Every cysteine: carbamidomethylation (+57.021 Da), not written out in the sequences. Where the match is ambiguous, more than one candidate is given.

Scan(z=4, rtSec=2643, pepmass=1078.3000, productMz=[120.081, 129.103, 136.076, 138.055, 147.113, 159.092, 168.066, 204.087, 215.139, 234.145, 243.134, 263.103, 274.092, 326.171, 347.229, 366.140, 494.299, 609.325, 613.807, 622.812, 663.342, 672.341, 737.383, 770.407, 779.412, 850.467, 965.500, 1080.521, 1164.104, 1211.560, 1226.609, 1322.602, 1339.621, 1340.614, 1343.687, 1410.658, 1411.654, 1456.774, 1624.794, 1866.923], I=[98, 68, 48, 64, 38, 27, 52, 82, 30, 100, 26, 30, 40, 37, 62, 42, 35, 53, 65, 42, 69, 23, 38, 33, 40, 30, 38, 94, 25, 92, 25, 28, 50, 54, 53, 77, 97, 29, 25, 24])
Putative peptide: FDPAKLDQIESVITATSANTQLVLETLAQMDDLQDFLSK picked at isotope +1, probability 55%; FDPAKLDQIESVITATSAN[+0.9840]TQLVLETLAQMDDLQDFLSK, probability 20%; FDPAKLDQIESVITATSANTQ[+0.9840]LVLETLAQMDDLQDFLSK, probability 10%
From protein: Inter-alpha-trypsin inhibitor heavy chain H2 (ITIH2, P19823)
Species: Homo sapiens
Neutral mass: 4309.171 Da (M+1 peak)
Peaks accounted for (top candidate): imm(F) (120.081); y1-H2O (129.103); y1 (147.113); internal IT (215.139); y2 (234.145); internal IE (243.134); b2 (263.103); y3 (347.229); y4 (494.299); y5 (609.325); b11-H2O++ (613.807); b11++ (622.812); b12-H2O++ (663.342); b12++ (672.341); y6 (737.383); b14-H2O++ (770.407); b14++ (779.412); y7 (850.467); y8 (965.500); y9 (1080.521); y10 (1211.560); b11-H2O (1226.609); y11-NH3 (1322.602); y11 (1339.621); y11 iso1 (1340.614); b12 (1343.687); y12 (1410.658); y12 iso1 (1411.654); b13 (1456.774); y14 (1624.794); y16 (1866.923)

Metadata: The sample originates from Homo sapiens. The peptides come from proteins digested with trypsin. The technique used to fragment the peptides was HCD.